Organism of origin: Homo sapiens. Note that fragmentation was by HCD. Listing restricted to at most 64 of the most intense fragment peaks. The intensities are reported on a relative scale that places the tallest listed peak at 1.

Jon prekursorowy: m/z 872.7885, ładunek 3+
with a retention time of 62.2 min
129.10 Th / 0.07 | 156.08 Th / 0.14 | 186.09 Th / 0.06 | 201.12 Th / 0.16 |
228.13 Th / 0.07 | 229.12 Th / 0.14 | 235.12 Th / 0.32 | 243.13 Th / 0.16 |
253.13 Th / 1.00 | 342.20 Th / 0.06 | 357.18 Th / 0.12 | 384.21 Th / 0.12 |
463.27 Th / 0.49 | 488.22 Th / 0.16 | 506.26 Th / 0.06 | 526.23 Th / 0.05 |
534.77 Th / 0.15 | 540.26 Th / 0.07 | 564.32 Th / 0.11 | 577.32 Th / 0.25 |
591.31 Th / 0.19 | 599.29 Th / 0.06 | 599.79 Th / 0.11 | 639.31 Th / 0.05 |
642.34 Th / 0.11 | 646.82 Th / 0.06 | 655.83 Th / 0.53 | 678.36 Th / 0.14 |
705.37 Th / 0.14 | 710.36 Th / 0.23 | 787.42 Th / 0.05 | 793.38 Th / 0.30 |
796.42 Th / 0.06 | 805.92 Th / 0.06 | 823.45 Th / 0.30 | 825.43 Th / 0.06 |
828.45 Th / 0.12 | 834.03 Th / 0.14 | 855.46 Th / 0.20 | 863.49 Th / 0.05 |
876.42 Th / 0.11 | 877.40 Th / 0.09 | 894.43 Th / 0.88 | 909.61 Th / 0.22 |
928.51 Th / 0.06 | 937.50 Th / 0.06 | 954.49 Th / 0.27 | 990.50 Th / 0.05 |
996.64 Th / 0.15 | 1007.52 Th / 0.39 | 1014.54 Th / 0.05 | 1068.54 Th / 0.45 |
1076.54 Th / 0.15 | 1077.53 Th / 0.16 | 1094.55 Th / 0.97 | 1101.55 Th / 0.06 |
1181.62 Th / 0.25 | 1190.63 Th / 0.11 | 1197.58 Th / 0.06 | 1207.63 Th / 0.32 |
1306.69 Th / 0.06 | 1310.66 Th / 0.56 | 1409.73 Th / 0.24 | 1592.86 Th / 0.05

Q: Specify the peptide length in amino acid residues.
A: It has 25 residues.

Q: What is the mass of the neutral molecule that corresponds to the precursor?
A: 2615.344 Da, from (m/z − 1.00728) × 3.

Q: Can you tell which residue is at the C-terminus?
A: It is histidine (H).

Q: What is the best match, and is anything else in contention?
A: LSAMHGLIMGGLEVISITDNTPIPH (0.99)

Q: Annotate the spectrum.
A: 156.08 y(1); 201.12 b(2); 228.13 GGL internal; 229.12 EV internal; 235.12 y(2)-H2O; 243.13 LE internal; 253.13 y(2); 342.20 LEV internal; 357.18 GGLE internal; 463.27 y(4); 506.26 b(10)^2+; 534.77 b(11)^2+; 540.26 b(5); 564.32 y(5); 591.31 b(12)^2+; 646.82 b(13)-H2O^2+; 655.83 b(13)^2+; 678.36 y(6); 705.37 b(14)^2+; 710.36 b(7); 793.38 y(7); 796.42 b(16)-H2O^2+; 823.45 b(8); 876.42 y(8)-H2O; 877.40 y(8)-NH3; 894.43 y(8); 954.49 b(9); 990.50 y(9)-NH3; 1007.52 y(9); 1068.54 b(11); 1076.54 y(10)-H2O; 1077.53 y(10)-H2O 13C; 1094.55 y(10); 1181.62 b(12); 1207.63 y(11); 1306.69 y(12); 1310.66 b(13); 1409.73 b(14)

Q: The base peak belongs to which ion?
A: m/z 253.13 is due to y(2), that is, the last 2 residues (PH), charge 1+.

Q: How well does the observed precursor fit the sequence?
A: Using the theoretical m/z of 872.7890, one obtains an error of -0.6 ppm.

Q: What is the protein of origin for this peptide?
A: Small ribosomal subunit protein uS11m (MRPS11, P82912), residues 159 to 183.